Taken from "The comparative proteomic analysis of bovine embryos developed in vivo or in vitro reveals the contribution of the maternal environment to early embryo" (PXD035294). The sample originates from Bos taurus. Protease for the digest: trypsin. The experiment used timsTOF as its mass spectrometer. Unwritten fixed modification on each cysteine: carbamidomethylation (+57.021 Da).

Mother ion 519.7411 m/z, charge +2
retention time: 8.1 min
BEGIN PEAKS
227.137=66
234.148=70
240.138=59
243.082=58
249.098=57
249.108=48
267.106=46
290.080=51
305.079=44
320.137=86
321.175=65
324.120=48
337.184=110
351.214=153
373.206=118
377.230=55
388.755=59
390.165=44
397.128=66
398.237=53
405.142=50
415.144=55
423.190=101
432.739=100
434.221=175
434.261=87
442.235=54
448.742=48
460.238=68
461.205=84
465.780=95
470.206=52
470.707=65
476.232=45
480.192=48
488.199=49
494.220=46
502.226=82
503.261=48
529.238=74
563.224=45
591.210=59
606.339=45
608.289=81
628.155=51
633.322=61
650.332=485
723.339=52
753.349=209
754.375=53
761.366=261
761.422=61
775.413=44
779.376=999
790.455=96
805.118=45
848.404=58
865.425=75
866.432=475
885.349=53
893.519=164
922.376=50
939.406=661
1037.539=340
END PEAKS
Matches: {"VCEESLSSK": "99%"}
Modifications: only the fixed ones | Molecular formula: C41H71N11O18S | Calculated monoisotopic mass: 1037.4699 Da | Mass error: -2.2 ppm | Intensity explained: 38% | Protein match: Histone RNA hairpin-binding protein (SLBP2, F1LKN1) | Taxon: Bos taurus
Fragment assignments: {"y3": 321.18, "y4": 434.26, "y8-H2O++": 461.21, "y8++": 470.21, "y6": 650.33, "y7-H2O": 761.37, "y7": 779.38, "y8-NH3": 922.38, "y8": 939.41}